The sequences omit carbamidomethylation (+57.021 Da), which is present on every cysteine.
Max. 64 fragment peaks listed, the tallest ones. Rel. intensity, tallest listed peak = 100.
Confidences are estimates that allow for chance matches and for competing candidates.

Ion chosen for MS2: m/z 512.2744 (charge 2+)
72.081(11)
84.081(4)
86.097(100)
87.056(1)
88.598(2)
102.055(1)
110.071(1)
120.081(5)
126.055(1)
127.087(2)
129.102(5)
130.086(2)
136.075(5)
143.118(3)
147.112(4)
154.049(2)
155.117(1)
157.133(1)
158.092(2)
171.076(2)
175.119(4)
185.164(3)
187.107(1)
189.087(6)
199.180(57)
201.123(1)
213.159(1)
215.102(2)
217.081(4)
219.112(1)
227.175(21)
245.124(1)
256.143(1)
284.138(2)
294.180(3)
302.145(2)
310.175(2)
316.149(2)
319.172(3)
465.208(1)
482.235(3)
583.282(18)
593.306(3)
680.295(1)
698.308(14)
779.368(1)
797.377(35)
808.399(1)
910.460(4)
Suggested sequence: IIVDTYGSR
Reliability: 90%
Mods: none
Chemical formula: C45H74N12O15
Theoretical neutral mass: 1022.5397 Da
Explained intensity: 86%
Bond coverage: 7 of 8
Source protein: S-adenosylmethionine synthase (metK, B5Y952)
Residues: 256-264
Neutral mass: 1022.534 Da
Marked peaks: 86.097 imm. L/I | 199.180 a2 | 797.377 y7 | 227.175 b2 | 583.282 y5 | 698.308 y6 | 72.081 imm. V | 189.087 int DT-CO | 136.075 imm. Y | 175.119 y1 | 910.460 y8 | 217.081 int DT | 482.235 y4 | 319.172 y3 | 185.164 int IV-CO | 302.145 y3-NH3 | 215.102 int VD | 316.149 int VDT | 158.092 y1-NH3 | 465.208 y4-NH3 | 779.368 y7-H2O | 680.295 y6-H2O | 213.159 int IV | 245.124 y2-NH3 | 187.107 int VD-CO

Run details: A cellulose-degrading, methane-producing microbial consortium (SEM1b) enriched from a biogas reactor was grown on spruce cellulose and sampled over its life cycle at eight time points in triplicate flasks. Metaproteomics, with metatranscriptomics and metabolomics, was used to estimate absolute protein and RNA levels and protein-to-RNA ratios per population over time. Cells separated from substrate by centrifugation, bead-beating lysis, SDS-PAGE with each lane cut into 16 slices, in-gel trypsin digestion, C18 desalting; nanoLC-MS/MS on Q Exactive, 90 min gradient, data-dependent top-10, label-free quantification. Sample details: organism: SEM1b microbial consortium (Ruminiclostridium thermocellum, Coprothermobacter proteolyticus, Methanothermobacter thermautotrophicus and others); material: cells from culture; medium: spruce cellulose medium; time: 18 h. Cleavage enzyme: trypsin. Mass spectrometer: Q Exactive. Fragmentation method: HCD.